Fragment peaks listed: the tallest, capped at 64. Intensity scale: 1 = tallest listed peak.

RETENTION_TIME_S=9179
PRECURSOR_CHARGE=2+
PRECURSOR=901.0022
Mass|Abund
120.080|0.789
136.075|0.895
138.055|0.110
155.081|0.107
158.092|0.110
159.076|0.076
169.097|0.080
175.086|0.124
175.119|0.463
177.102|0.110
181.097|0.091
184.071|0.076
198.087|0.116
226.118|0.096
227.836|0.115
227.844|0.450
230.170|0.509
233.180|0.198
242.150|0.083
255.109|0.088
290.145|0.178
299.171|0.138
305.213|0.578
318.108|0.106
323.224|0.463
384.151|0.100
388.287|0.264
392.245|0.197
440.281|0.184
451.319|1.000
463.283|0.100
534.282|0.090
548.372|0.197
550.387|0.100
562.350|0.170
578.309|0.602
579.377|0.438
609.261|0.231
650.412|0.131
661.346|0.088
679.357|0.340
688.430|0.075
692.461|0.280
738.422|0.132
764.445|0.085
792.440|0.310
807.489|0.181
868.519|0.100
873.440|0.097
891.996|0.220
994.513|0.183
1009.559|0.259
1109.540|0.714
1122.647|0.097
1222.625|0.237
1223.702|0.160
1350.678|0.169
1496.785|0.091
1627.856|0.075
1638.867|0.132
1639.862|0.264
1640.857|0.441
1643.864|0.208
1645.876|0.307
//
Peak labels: 305.213 whole tag; 392.245 b1+; 451.319 y1+; 463.283 b2+; 562.350 y2-NH3+; 578.309 b3+; 579.377 y2+; 661.346 b4-H2O+; 679.357 b4+; 692.461 y3+; 764.445 a5+; 792.440 b5+; 807.489 y4+; 891.996 precursor-H2O++; 994.513 b6+; 1009.559 y5+; 1109.540 b7+; 1122.647 y6+; 1222.625 b8+; 1223.702 y7+; 1350.678 b9+
Leading candidate: (tmtpro)-SADTLW(ox)DIQK(tmtpro)
Confidence: 90%
Calculated mass: 1799.9915 Da | Share of listed intensity explained: 42% | From protein: L-lactate dehydrogenase B chain (LDHB, P07195) | Organism: Homo sapiens | Observed mass: 1799.990 Da | Order not shown by the fragments: none

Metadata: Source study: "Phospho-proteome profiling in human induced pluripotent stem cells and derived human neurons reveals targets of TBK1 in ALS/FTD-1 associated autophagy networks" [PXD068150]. Taxonomy: Homo sapiens. Sample conditions: method: TMTpro 18-plex, Orbitrap HCD MS2. Protease: trypsin. The data were collected using HCD fragmentation.